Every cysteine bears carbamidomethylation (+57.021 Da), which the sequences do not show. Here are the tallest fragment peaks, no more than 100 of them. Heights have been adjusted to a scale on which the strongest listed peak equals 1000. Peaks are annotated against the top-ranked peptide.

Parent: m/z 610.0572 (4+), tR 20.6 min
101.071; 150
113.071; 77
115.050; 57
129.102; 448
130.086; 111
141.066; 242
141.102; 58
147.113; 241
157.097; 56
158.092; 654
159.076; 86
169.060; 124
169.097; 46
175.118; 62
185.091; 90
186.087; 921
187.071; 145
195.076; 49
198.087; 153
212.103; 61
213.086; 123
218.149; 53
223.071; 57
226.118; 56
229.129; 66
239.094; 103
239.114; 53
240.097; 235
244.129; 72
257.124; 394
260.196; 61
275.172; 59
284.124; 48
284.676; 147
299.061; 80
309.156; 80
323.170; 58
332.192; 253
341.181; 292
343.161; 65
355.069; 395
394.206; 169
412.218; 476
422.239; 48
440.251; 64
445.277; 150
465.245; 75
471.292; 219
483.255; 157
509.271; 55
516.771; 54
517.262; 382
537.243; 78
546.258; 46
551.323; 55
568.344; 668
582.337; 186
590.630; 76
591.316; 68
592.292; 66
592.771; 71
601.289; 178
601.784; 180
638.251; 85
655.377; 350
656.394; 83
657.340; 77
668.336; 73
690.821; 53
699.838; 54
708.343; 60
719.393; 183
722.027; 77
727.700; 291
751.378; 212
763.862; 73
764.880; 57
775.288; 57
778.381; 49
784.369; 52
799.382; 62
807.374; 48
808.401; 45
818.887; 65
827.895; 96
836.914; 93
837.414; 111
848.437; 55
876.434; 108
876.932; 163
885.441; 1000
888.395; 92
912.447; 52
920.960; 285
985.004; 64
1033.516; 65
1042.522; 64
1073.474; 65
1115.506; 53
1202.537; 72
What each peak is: 147.113 -> y1 +K | 260.196 -> y2 +L | 471.292 -> y4 +PN | 568.344 -> y5 +P | 284.676 -> y5(2+) | 655.377 -> y6 +S | 764.880 -> y15(2+) | 808.401 -> y16(2+) +S | 836.914 -> y17(2+) +G | 885.441 -> y18(2+) +P | 590.630 -> y18(3+) | 920.960 -> y19(2+) +A | 985.004 -> y20(2+) +K | 1042.522 -> y21(2+) +D | 727.700 -> y22(3+) +P | 751.378 -> y23(3+) +A | 186.087 -> b2 +NA | 257.124 -> b3 +A | 668.336 -> b7 | 784.369 -> b17(2+) | 827.895 -> b18(2+) +S | 129.102 -> y1-H2O | 130.086 -> y1-NH3 | 551.323 -> y5-NH3 | 876.434 -> y18-H2O(2+) | 876.932 -> y18-NH3(2+) | 912.447 -> y19-NH3(2+) | 1033.516 -> y21-H2O(2+) | 169.060 -> b2-NH3 | 239.114 -> b3-H2O | 240.097 -> b3-NH3 | 818.887 -> b18-H2O(2+) | 158.092 -> a2 | 229.129 -> a3 | 141.102 -> int AP-CO | 157.097 -> int SP-CO | 169.097 -> int AP | 185.091 -> int SP | 212.103 -> int PN | 213.086 -> int PD | 226.118 -> int APG | 244.129 -> int DK | 284.124 -> int APD | 309.156 -> int PPN | 341.181 -> int PDK | 412.218 -> int APDK | 422.239 -> int PPNL | 509.271 -> int PDKAP | 101.071 -> imm Q | 837.414 -> y17(2+) iso1
Suggested sequence: NAAPDKAPGSGDRVSGSSQSPPNLK, 99%
Mods: none | Molecular formula: C100H165N33O38 | Theoretical neutral mass: 2436.1993 Da | Explained intensity: 64% | Bond coverage: 16 of 24 | Protein: A-kinase anchor protein 3 (AKAP3, O75969)

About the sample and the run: In terms of species, the sample is from Homo sapiens. Sample conditions: material: ejaculated spermatozoa. Digestion was done with trypsin. Fragmentation method: HCD.